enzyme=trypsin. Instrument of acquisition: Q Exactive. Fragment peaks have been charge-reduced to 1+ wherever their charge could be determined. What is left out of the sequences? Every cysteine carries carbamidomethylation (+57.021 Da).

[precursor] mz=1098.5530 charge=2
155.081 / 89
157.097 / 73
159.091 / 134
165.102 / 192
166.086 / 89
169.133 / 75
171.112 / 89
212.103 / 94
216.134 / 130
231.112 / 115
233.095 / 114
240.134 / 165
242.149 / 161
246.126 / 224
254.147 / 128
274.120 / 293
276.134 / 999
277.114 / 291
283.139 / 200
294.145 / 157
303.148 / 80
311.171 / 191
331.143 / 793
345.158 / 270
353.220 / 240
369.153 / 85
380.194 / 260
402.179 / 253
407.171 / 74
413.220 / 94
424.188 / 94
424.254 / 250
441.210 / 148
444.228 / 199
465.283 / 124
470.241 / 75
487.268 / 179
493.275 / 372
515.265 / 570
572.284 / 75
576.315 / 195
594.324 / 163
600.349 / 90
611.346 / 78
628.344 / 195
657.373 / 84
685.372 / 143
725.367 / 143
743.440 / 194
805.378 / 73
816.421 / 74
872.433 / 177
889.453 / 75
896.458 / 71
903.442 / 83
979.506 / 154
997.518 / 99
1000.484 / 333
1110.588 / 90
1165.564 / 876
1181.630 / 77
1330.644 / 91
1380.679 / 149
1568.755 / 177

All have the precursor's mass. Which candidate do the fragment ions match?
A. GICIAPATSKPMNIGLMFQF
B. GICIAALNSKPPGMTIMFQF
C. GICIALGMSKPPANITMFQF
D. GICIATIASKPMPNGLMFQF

The answer is C. The b and y ion matches total 7 for A, 7 for B, 14 for C and 7 for D.

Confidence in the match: 0.99
Fragment matches: 166.09 [y(1)], 294.15 [y(2)], 441.21 [y(3)], 1165.56 [y(10)], 1380.68 [y(12)], 1568.76 [y(14)], 171.11 [b(2)], 331.14 [b(3)], 444.23 [b(4)], 515.27 [b(5)], 628.34 [b(6)], 685.37 [b(7)], 816.42 [b(8)], 903.44 [b(9)], 276.13 [y(2)-H2O], 277.11 [y(2)-NH3], 424.19 [y(3)-NH3], 1110.59 [b(11)-H2O], 303.15 [a(3)], 487.27 [a(5)], 600.35 [a(6)], 657.37 [a(7)], 242.15 [internal-ALG], 283.14 [internal-PAN], 345.16 [internal-CIA], 380.19 [internal-PPAN], 407.17 [internal-MFQ], 493.28 [internal-PPANI], 594.32 [internal-PPANIT]